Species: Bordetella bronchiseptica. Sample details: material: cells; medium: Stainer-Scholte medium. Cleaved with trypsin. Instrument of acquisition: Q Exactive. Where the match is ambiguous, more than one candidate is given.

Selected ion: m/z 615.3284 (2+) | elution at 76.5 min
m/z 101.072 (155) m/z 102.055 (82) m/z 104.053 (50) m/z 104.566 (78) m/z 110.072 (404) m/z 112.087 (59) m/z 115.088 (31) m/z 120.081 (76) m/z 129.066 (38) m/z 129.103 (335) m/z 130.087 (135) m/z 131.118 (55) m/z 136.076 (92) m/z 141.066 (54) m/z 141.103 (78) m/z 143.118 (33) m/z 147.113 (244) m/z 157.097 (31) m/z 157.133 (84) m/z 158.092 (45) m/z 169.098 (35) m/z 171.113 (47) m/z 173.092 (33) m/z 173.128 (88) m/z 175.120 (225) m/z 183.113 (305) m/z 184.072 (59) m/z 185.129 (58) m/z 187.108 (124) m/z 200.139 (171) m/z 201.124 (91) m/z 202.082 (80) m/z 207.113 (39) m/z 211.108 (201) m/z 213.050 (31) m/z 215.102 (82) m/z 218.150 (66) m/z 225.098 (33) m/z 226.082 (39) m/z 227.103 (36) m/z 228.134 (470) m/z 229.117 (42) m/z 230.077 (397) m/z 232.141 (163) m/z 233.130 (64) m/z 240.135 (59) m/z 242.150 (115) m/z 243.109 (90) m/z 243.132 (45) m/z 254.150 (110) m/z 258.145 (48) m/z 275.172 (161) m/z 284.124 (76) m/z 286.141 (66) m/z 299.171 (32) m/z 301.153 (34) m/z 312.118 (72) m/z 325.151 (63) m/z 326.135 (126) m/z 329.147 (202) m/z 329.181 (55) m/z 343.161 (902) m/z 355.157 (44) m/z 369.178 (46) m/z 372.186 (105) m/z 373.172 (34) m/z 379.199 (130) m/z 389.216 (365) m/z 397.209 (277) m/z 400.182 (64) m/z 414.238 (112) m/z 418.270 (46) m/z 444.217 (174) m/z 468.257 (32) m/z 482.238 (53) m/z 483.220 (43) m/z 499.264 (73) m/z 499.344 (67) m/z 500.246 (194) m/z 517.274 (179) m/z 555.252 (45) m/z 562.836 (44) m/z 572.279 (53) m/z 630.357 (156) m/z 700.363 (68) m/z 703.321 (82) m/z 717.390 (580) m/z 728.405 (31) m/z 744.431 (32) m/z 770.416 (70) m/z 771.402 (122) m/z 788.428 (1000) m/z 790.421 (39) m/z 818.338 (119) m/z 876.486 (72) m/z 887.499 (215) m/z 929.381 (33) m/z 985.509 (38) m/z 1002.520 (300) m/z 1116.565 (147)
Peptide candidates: {"INDVASLQNGAK": "99%"}
Mods: none
Calculated monoisotopic mass: 1228.6412 Da
Error: +0.9 ppm
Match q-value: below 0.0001
Source protein: Cytochrome c1 family protein (L490_4695, A0ABR4RKC3)
Residues: 34-45
Species: Bordetella bronchiseptica
Fragment annotation: Imm-Q 101.072, internal GA 129.066, y1-H2O 129.103, y1-NH3 130.087, internal VA-CO 143.118, y1 147.113, internal VA 171.113, internal DV-CO 187.108, a2 200.139, y2-NH3 201.124, internal ND-CO 202.082, b2-NH3 211.108, internal DV 215.102, y2 218.150, b2 228.134, internal ND 230.077, internal LQ 242.150, internal QN 243.109, y3-NH3 258.145, y3 275.172, b3-H2O 325.151, b3-NH3 326.135, internal NDV 329.147, internal SLQ 329.181, b3 343.161, y4-NH3 372.186, internal DVAS 373.172, y4 389.216, internal NDVA 400.182, y5-NH3 500.246, y5 517.274, y6 630.357, y7-NH3 700.363, y7 717.390, y8-H2O 770.416, y8-NH3 771.402, y8 788.428, y9 887.499, y10 1002.520, y11 1116.565
Further peaks fit a co-eluting peptide: GDLQDMQPDGR, charge 2, m/z 616.27; its peaks: y1 175.120, y2 232.141, b3 286.141, y4 444.217, y5 572.279, y6 703.321